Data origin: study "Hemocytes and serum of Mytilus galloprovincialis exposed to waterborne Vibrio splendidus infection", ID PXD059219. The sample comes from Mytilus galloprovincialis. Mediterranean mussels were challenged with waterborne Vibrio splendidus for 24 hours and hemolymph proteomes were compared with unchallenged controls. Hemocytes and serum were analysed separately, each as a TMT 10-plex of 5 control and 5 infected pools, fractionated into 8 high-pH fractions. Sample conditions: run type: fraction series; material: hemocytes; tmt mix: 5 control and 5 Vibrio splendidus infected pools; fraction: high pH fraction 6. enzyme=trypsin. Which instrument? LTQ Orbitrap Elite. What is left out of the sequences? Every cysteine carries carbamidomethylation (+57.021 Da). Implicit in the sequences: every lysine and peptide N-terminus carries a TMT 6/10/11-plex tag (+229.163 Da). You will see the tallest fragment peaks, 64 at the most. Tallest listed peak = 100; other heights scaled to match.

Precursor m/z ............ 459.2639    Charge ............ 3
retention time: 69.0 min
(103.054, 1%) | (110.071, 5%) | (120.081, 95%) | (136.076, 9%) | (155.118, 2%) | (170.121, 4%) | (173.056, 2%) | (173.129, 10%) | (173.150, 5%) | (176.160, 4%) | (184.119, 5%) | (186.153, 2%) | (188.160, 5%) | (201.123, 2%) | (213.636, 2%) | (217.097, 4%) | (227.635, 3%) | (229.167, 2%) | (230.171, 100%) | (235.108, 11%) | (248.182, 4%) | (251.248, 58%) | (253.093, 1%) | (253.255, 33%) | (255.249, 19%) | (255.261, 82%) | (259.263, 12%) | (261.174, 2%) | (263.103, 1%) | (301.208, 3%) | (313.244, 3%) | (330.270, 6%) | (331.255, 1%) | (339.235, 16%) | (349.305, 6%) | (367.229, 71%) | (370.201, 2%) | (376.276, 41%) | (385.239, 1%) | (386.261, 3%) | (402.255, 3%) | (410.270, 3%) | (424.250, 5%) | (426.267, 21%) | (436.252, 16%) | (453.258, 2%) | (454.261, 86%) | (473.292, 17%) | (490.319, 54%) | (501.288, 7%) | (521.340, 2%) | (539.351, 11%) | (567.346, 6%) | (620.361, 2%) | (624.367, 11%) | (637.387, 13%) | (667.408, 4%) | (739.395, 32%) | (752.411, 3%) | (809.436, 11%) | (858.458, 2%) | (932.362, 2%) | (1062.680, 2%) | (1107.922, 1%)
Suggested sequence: HSIGDFNK - confident
Bond coverage: 7 of 7
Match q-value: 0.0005
Precursor neutral mass: 1374.770 Da
Order not fixed by the main ion series: none
Interpreted peaks: imm. H = 110.07; imm. F = 120.08; internal-GD = 173.06; internal-SI-28 = 173.13; b(1)^2 = 184.12; internal-SI = 201.12; b(2)^2 = 227.64; intact tag = 230.17; internal-DF-28 = 235.11; internal-DF = 263.10; a(1) = 339.24; b(1) = 367.23; b(5)^2 = 370.20; y(1) = 376.28; a(2) = 426.27; b(2)-18 = 436.25; p-18^3 = 453.26; b(2) = 454.26; y(2)-17 = 473.29; y(2) = 490.32; a(3) = 539.35; b(3) = 567.35; y(3)-17 = 620.36; b(4) = 624.37; y(3) = 637.39; b(5) = 739.40; y(4) = 752.41; y(5) = 809.44